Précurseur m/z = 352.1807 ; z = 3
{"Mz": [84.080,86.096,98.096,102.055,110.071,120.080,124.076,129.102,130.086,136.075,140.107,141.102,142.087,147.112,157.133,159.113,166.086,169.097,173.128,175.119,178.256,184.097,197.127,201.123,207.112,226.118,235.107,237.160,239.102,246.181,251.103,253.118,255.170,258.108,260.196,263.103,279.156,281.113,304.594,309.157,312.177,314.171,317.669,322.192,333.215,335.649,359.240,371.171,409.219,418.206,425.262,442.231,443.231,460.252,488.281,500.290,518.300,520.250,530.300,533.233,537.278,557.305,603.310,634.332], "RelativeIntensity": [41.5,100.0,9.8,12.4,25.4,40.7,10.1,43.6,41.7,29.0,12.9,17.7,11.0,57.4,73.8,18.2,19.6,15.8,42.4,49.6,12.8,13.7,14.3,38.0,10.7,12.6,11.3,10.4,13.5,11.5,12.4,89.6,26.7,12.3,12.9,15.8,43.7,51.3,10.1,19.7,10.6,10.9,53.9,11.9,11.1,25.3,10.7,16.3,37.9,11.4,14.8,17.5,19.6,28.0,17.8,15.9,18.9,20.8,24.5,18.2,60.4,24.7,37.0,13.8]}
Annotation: y1 +R at 175.119 | y3 +NE at 418.206 | y4 +D at 533.233 | y5 2+ +H at 335.649 | y6 2+ +A at 371.171 | b2 +SL at 201.123 | a2 at 173.128 | imm(L/I) at 86.096 | imm(E) at 102.055 | imm(H) at 110.071
Call: SLIAHDNER
P(correct): 99%
Competing matches: none
Mods: none | Molecular formula: C43H71N15O16 | Theoretical neutral mass: 1053.5203 Da | Mass error: -0.0 ppm | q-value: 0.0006 | Precursor neutral mass: 1053.520 Da | Order taken from the database: S1-L2, N7-E8

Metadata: Experimental condition: organism: Saccharomyces cerevisiae. Enzyme used for proteolysis: trypsin. The technique used to fragment the peptides was HCD.